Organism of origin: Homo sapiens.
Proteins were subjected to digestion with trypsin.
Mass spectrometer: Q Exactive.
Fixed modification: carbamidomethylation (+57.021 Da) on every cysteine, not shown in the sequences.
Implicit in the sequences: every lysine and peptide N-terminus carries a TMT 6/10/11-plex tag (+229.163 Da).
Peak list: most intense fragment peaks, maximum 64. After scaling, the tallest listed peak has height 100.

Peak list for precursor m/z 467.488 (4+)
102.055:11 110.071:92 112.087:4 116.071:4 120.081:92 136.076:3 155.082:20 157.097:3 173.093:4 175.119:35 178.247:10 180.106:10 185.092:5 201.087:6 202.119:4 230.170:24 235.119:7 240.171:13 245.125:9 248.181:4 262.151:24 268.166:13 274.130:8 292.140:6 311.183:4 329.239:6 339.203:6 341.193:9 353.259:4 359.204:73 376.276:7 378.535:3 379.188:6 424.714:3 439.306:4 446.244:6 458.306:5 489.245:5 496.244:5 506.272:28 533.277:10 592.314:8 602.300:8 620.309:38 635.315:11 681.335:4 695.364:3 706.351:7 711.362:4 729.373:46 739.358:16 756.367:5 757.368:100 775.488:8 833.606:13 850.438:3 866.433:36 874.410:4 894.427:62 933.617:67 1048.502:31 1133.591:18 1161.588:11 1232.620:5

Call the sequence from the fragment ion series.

Precursor neutral mass is 1865.923 Da (m/z 467.488, charge state 4+).

Reading from the C-terminal end, the y series starts at water plus a proton (19.018):
y1 175.119: +156.101 = R
y2 262.151: +87.032 = S
y3 359.204: +97.053 = P
y4 506.272: +147.068 = F
y5 635.315: +129.043 = E
y6 706.351: +71.036 = A
Spacing between the final y ion and MH+: 1160.58 = a gap, left open

b series, N-terminal residue first, counted from a proton (1.007):
b2 446.244: +445.237 = a gap (could be D + T, or E + S, after taking off the terminal +229.16, in either order)
b3 533.277: +87.033 = S
b4 620.309: +87.032 = S
b5 757.368: +137.059 = H
b6 894.427: +137.059 = H
b8 1048.502: +154.075 = a gap (could be G + P, in either order)
b9 1161.588: +113.086 = L/I
b10 1232.620: +71.032 = A

Combined: [445.237 Da]SSHH[154.075 Da]LAEFPSR. These steps give only the mass of each gap. L is written for L/I.

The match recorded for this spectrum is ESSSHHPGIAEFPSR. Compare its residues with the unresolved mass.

[TMT6plex]-ES accounts for the 445.237 gap (calc. 445.238).
PG accounts for the 154.075 gap (calc. 154.074).
The whole peptide comes to 1865.922 Da, against 1865.923 measured.

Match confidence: confident
Assignments:
  175.119 y1
  262.151 y2
  359.204 y3
  180.106 y3^2
  506.272 y4
  635.315 y5
  706.351 y6
  446.244 b2
  533.277 b3
  620.309 b4
  757.368 b5
  379.188 b5^2
  894.427 b6
  496.244 b7^2
  1048.502 b8
  1161.588 b9
  1232.620 b10
  681.335 b11^2
  245.125 y2-NH3
  341.193 y3-H2O
  489.245 y4-NH3
  602.300 b4-H2O
  739.358 b5-H2O
  592.314 a4
  729.373 a5
  866.433 a6
  1133.591 a9
  155.082 internal PG
  157.097 internal PS-CO
  173.093 internal AE-CO
  185.092 internal PS
  201.087 internal AE
  235.119 internal HP
  268.166 internal PGI
  292.140 internal HPG
  339.203 internal PGIA
  102.055 immonium E
  110.071 immonium H
  112.087 immonium R-NH3
  120.081 immonium F
  230.170 whole tag